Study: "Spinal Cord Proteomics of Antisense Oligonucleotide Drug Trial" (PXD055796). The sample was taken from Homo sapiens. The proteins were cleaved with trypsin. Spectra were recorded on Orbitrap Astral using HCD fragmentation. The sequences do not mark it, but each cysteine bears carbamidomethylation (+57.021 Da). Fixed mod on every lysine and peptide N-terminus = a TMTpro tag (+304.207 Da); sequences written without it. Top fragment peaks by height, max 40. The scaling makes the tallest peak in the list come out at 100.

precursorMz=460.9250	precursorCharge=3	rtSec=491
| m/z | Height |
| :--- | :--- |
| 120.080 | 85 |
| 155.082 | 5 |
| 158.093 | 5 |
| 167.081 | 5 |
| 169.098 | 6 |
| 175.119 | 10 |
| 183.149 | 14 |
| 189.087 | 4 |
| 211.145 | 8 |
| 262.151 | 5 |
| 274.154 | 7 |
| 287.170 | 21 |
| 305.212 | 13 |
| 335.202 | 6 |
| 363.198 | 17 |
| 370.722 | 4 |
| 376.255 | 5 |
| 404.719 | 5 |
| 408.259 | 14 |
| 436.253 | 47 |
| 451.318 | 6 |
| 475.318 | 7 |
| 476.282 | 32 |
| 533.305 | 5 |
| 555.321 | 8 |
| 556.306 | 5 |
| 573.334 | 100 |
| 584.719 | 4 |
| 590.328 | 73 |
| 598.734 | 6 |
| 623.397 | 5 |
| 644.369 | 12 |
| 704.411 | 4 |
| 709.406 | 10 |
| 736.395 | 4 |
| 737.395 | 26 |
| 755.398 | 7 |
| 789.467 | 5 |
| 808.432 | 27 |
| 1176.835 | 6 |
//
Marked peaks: 120.080 (imm F), 155.082 (internal-PG), 158.093 (y1-17), 169.098 (internal-AP), 175.119 (y1), 183.149 (internal-PL-28), 189.087 (internal-TS), 211.145 (internal-PL), 262.151 (y2), 287.170 (y5^2+), 305.212 (whole tag), 363.198 (y3), 408.259 (a1), 436.253 (b1), 476.282 (y4), 533.305 (b2), 555.321 (y5-18), 556.306 (y5-17), 573.334 (y5), 590.328 (b3), 644.369 (y6), 709.406 (a4), 737.395 (b4), 808.432 (b5)
Ranked matches: {"MPGFAPLTSR": "99%"}
Modified residues: only the fixed ones
Elemental formula: C56[13C]7H102N14[15N]2O16S
Theoretical neutral mass: 1379.7556 Da
Bonds covered: 9 of 9